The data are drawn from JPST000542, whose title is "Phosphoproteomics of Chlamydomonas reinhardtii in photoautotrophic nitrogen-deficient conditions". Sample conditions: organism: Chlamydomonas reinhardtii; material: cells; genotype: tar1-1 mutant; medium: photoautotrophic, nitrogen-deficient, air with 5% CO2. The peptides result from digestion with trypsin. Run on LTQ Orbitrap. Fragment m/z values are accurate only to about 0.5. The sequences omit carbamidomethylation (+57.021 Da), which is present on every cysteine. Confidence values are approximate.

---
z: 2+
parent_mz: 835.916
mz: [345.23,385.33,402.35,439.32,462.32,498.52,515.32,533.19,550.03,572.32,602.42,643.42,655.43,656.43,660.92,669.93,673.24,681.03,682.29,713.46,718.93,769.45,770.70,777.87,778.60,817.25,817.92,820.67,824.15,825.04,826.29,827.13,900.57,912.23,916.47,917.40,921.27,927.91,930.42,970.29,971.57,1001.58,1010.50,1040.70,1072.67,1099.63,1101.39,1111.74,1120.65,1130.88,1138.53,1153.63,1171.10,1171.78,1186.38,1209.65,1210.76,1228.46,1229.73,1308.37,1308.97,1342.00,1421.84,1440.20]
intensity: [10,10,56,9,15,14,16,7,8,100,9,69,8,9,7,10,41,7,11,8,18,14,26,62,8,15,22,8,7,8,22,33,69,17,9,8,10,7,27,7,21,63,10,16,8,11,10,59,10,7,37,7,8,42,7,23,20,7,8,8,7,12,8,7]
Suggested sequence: FSQVAS[Phospho]AGSLAGLGLGR
P(correct): 99%
Elemental formula: C69H116N21O25P
Monoisotopic mass: 1669.8189 Da
Intensity explained: 65%
Backbone bonds with an ion: 8 of 16
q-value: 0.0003
Neutral mass: 1669.817 Da
Order not fixed by the main ion series: F1-S2, Q3-V4, G8-L10, G12-L13, G14-R17
What each peak is:
| m/z | ion |
|---|---|
| 572.32 | y6 |
| 900.57 | y10 |
| 643.42 | y7 |
| 1001.58 | b11-H3PO4 |
| 1111.74 | y13-H3PO4 |
| 402.35 | y4 |
| 1171.78 | b13-H3PO4 |
| 673.24 | b7-H3PO4 |
| 1138.53 | y12 |
| 827.13 | precursor-H2O^2 |
| 930.42 | b10-H3PO4 |
| 1209.65 | y13 |
| 971.57 | y11 |
| 718.93 | y15^2 |
| 515.32 | y5 or b5-H2O |
| 1040.70 | y12-H3PO4 |
| 462.32 | b4 |
| 1099.63 | b11 |
| 682.29 | b6-H2O |
| 1010.50 | b10-H2O |
| 1120.65 | y12-H2O |
| 385.33 | y4-NH3 |
| 669.93 | y15-H3PO4^2 |
| 345.23 | y3 or b3-H2O |
| 602.42 | b6-H3PO4 |
| 713.46 | y16-H3PO4^2 |
| 533.19 | b5 |